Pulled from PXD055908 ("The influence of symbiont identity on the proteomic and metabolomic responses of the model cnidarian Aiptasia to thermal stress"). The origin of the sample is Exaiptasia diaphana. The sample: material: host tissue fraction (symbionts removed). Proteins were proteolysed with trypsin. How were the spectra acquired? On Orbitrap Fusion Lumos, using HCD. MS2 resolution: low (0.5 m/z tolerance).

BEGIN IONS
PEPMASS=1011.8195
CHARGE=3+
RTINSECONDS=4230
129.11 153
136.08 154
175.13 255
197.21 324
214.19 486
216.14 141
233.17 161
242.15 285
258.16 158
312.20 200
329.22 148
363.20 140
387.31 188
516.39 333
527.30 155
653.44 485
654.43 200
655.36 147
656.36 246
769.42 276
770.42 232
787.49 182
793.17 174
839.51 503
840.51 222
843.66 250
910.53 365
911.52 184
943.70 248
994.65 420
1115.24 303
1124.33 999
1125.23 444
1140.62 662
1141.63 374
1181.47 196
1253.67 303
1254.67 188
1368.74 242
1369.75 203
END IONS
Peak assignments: 1124.33 -> y19++, 1140.62 -> y9, 839.51 -> y6, 214.19 -> a2, 653.44 -> y5, 1141.63 -> y9 isotope, 910.53 -> y7, 516.39 -> y4, 1253.67 -> y10, 1115.24 -> y19-H2O++, 242.15 -> b2, 175.13 -> y1, 843.66 -> y14++, 943.70 -> y16++, 656.36 -> b6-NH3, 1368.74 -> y11, 840.51 -> y6 isotope, 1369.75 -> y11 isotope, 654.43 -> y5 isotope, 312.20 -> b3-NH3, 1181.47 -> y20++, 387.31 -> y3, 1254.67 -> y10 isotope, 911.52 -> y7 isotope, 787.49 -> b7, 793.17 -> y13++, 527.30 -> b5-NH3, 136.08 -> Imm-Y, 329.22 -> b3
Best match: QLSSQENPYTSLTSEDIETAWHEVLR (confident, 99%)
Molecular formula: C131H201N35O48
Error: +0.1 ppm
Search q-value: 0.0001
From protein: Uncharacterized protein (A0A913WUE9)
Location: 573-598
Protein's organism: Exaiptasia diaphana
Residues whose order the peaks leave open: Q1-L2, S4-E6, P8-T10, S11-L12, S14-E15, E18-T19, V24-L25